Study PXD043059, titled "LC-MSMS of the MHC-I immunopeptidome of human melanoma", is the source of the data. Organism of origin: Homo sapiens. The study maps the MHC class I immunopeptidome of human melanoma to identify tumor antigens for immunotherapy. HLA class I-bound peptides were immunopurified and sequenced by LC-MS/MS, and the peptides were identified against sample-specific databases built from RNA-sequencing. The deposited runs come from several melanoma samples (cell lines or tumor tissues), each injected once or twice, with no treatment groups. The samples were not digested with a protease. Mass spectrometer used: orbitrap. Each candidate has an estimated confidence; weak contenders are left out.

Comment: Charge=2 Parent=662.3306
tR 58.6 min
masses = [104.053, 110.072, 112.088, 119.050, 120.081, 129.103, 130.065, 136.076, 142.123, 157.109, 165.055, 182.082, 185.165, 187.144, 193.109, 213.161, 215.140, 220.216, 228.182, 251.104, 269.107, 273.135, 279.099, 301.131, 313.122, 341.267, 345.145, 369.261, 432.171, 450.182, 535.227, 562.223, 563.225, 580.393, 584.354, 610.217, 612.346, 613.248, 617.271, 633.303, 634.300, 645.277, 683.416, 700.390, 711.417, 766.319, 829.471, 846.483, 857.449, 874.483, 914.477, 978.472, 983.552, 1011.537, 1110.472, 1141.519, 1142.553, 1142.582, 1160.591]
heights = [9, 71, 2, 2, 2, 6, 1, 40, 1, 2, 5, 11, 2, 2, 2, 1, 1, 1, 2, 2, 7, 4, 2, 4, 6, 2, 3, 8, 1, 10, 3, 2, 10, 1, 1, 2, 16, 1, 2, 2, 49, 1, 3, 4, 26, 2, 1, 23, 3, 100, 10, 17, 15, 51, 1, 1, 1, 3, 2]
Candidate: RLVNEVYHMY
Confidence: 99%
Chemical formula: C60H90N16O16S
Error: +1.9 ppm
Cleavages seen: 6 of 9
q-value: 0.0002
Taxon: Homo sapiens
Neutral mass: 1322.647 Da
Order taken from the database: R1-V3, N4-E5
Fragment annotation: {"imm. M": 104.053, "imm. H": 110.072, "imm. R-NH3": 112.088, "imm. Y": 136.076, "y1": 182.082, "internal LV-CO": 185.165, "internal LV": 213.161, "internal HM": 269.107, "internal YH-CO": 273.135, "internal YH": 301.131, "y2": 313.122, "a3": 341.267, "b3": 369.261, "y3-H2O": 432.171, "y3": 450.182, "a5": 584.354, "b5": 612.346, "y4": 613.248, "b6": 711.417, "a7": 846.483, "b7-NH3": 857.449, "b7": 874.483, "b8": 1011.537, "b9": 1142.582}